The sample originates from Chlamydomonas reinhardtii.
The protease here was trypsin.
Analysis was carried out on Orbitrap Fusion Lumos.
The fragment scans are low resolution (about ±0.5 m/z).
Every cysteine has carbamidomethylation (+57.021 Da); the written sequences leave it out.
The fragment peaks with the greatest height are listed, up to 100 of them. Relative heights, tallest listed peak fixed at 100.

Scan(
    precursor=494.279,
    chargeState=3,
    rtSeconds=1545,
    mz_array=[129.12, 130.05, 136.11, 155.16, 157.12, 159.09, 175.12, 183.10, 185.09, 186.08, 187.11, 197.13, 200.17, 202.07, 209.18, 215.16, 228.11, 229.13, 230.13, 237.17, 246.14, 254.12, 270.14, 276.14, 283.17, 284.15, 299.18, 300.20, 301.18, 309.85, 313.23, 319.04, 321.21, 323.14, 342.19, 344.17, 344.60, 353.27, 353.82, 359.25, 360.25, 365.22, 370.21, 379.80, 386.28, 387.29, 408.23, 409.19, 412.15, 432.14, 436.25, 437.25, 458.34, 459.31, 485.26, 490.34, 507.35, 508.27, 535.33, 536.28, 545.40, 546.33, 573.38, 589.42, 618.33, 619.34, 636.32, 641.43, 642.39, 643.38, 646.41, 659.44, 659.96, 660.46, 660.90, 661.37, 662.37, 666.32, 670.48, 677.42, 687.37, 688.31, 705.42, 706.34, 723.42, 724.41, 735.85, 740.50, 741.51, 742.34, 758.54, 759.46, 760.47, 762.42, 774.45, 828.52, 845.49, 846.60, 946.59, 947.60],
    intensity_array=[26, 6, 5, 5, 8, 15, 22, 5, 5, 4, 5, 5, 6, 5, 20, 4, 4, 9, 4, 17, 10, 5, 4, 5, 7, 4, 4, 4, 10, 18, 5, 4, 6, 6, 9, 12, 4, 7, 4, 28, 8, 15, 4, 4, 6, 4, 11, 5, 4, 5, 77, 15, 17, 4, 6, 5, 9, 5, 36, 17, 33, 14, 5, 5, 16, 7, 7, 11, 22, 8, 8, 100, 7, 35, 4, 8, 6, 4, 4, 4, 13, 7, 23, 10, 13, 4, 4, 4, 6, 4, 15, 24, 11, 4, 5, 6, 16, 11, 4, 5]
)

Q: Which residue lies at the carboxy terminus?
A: R, that is, arginine.

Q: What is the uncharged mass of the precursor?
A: Using (m/z − 1.00728) × 3, the mass is 1479.815 Da.

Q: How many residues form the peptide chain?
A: Number of residues: 15.

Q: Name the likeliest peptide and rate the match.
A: HVGAAVTSVNSVLAR
P(correct): 99%

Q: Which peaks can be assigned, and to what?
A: 175.12 [y1 +R]; 246.14 [y2 +A]; 359.25 [y3 +L]; 458.34 [y4 +V]; 545.40 [y5 +S]; 659.44 [y6 +N]; 758.54 [y7 +V]; 379.80 [y7^2]; 845.49 [y8 +S]; 946.59 [y9 +T]; 237.17 [b2 +HV]; 365.22 [b4 +GA]; 436.25 [b5 +A]; 535.33 [b6 +V]; 636.32 [b7 +T]; 723.42 [b8 +S]; 157.12 [y1-18]; 229.13 [y2-17]; 342.19 [y3-17]; 641.43 [y6-18]; 642.39 [y6-17]; 276.14 [b3-18]; 309.85 [b7-18^2]; 705.42 [b8-18]; 209.18 [a2]; 408.23 [a5]; 507.35 [a6]; 618.33 [b13^2 or b7-18]; 360.25 [y3 M+1]; 437.25 [b5 M+1]; 459.31 [y4 M+1]; 536.28 [b6 M+1]; 546.33 [y5 M+1]; 643.38 [y6-17 M+1]; 706.34 [b8-18 M+1]; 724.41 [b8 M+1]; 846.60 [y8 M+1]

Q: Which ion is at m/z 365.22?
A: The m/z 365.22 peak is b4, meaning the first 4 residues (HVGA), charge 1+.

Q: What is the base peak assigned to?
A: m/z 659.44 is identified as y6, representing the last 6 residues (NSVLAR), charge 1+.

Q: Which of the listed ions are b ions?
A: b2, b4, b5, b6, b7 and b8.